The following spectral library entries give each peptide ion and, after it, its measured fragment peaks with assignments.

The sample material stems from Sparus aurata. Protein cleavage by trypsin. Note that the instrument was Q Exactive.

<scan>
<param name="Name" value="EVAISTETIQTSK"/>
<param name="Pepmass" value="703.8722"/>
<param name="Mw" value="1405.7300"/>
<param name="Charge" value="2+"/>
<mzs>101.071 102.055 120.080 129.102 136.075 147.112 157.133 175.118 183.112 185.127 201.122 207.112 211.106 229.117 234.144 249.097 254.149 267.107 282.143 300.154 335.190 346.174 367.232 417.247 445.241 463.249 514.249 558.325 576.333 677.378 806.420 832.410 907.467 931.479 976.493 994.500 1015.474 1046.504 1107.582 1178.619</mzs>
<intensities>13 11 15 14 18 15 31 10 26 14 94 8 14 54 11 12 15 11 35 66 18 21 14 9 32 25 8 10 12 20 15 29 29 10 10 100 10 17 21 27</intensities>
<assignment>"imm Q" "a1" "" "y1-H2O" "" "y1" "AI-CO internal" "" "" "AI internal" "a2" "" "b2-H2O" "b2" "y2" "" "" "" "b3-H2O" "b3" "y3" "" "" "" "y4-H2O" "y4" "" "y5-H2O" "y5" "y6" "y7" "" "y8" "" "y9-H2O" "y9" "" "" "y10" "y11"</assignment>
</scan>
Confidence: very strong

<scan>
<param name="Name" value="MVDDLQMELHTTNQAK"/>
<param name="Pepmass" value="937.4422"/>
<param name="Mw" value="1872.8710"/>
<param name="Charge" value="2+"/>
<mzs>129.101 144.332 147.111 158.099 175.118 185.091 203.120 231.115 243.107 330.128 331.196 344.144 346.142 401.180 432.244 442.028 461.168 472.203 546.258 561.297 574.252 662.343 702.306 717.368 718.368 785.815 799.399 806.385 822.384 912.487 1023.516 1041.523 1155.535 1172.566 1236.548 1282.611 1283.599 1300.621 1454.618 1643.754</mzs>
<intensities>24 16 34 28 17 26 100 42 18 16 43 21 16 18 19 16 53 16 29 23 19 43 18 16 16 19 63 24 17 37 17 39 15 75 41 15 33 25 21 27</intensities>
<assignment>"y1-H2O" "" "y1" "" "" "" "a2" "b2" "NQ internal" "VDD internal" "" "DDL internal" "b3" "" "" "" "b4" "DDLQ internal" "a5" "y5" "b5" "y6" "b6" "" "" "" "y7" "" "y14(2+)" "y8" "y9-H2O" "y9" "y10-NH3" "y10" "" "y11-H2O" "y11-NH3" "y11" "" "y14"</assignment>
</scan>
Confidence: very strong

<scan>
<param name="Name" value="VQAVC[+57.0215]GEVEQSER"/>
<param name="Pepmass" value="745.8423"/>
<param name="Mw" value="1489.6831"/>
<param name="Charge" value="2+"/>
<mzs>105.066 110.071 129.102 141.065 147.112 166.061 175.118 186.087 228.133 234.123 248.069 251.149 272.171 299.170 359.203 460.248 461.233 519.257 548.265 597.303 615.268 660.326 682.327 689.345 757.339 776.377 856.406 921.481 933.426 942.458 971.433 978.505 1076.512 1093.453 1118.500 1126.575 1192.528 1240.623 1246.559 1263.562</mzs>
<intensities>17 22 28 8 12 10 21 10 17 12 15 31 9 17 10 8 8 72 21 11 8 10 100 10 24 11 16 9 10 11 23 8 8 18 28 10 8 25 16 11</intensities>
<assignment>"" "" "" "" "" "" "y1" "" "b2" "" "" "" "" "b3" "" "" "" "" "" "" "" "" "" "" "" "" "" "" "y8" "" "" "" "" "y9" "" "" "y10" "" "" "y11"</assignment>
</scan>
Confidence: strong

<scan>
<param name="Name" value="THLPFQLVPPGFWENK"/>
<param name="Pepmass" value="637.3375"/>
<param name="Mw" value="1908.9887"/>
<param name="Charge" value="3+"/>
<mzs>136.075 147.112 159.091 175.118 185.164 201.123 226.118 239.113 261.155 284.665 302.149 307.175 352.197 362.691 373.186 376.197 399.202 419.233 439.212 449.249 486.270 487.739 576.277 585.281 596.317 613.343 617.270 714.323 724.376 780.364 809.464 819.449 829.353 837.459 846.374 877.417 936.528 956.458 957.450 974.470</mzs>
<intensities>10 9 8 7 6 5 5 17 10 8 6 7 35 17 19 6 5 6 15 5 15 45 6 6 17 6 6 12 50 12 8 5 5 45 11 35 9 7 7 100</intensities>
<assignment>"" "y1" "imm W" "" "" "" "" "b2" "y2" "" "PGF internal" "" "b3" "b6(2+)" "PFQ internal" "" "PPGF internal" "b7(2+)" "y7(2+)" "b4" "LPFQ internal" "y8(2+)" "y4" "PPGFW internal" "b5" "" "PGFWE internal" "PPGFWE internal" "b6" "y6" "a7" "b7-H2O" "" "b7" "" "y7" "b8" "y8-H2O" "y8-NH3" "y8"</assignment>
</scan>
Confidence: very strong